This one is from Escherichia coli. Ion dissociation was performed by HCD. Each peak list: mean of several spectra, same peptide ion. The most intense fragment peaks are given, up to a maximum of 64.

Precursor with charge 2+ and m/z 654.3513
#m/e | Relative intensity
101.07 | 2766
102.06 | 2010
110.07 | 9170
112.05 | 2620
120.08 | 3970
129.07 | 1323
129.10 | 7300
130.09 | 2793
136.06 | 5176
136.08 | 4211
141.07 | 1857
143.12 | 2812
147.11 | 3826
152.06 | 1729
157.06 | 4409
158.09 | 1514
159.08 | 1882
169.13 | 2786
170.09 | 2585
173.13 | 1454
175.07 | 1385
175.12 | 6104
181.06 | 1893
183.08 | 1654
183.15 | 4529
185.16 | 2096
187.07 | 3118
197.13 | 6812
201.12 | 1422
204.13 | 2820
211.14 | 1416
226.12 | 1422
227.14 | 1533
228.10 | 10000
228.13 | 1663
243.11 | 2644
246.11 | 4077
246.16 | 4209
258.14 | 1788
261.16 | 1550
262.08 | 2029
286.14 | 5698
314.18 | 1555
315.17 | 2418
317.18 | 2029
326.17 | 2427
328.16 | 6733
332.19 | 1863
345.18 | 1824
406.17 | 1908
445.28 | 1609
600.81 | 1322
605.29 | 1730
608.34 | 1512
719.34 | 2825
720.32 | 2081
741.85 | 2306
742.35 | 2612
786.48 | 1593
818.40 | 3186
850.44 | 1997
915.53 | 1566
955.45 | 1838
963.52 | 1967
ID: SSAVINQYLQGK (confident)
PTMs: none
Calculated mass: 1306.6881 Da
Bond coverage: 9 of 11
Order taken from the database: N6-Q7
Labelled peaks: immonium Q 101.07, y1-H2O 129.10, y1-NH3 130.09, immonium Y 136.08, y1 147.11, b2-H2O 157.06, b2 175.07, y2 204.13, b3-H2O 228.10, b3 246.11, int(SAV) 258.14, y3-H2O 314.18, y3-NH3 315.17, a4 317.18, y3 332.19, b4 345.18, int(NQY) 406.17, y4 445.28, y5 608.34, y7 850.44, y8 963.52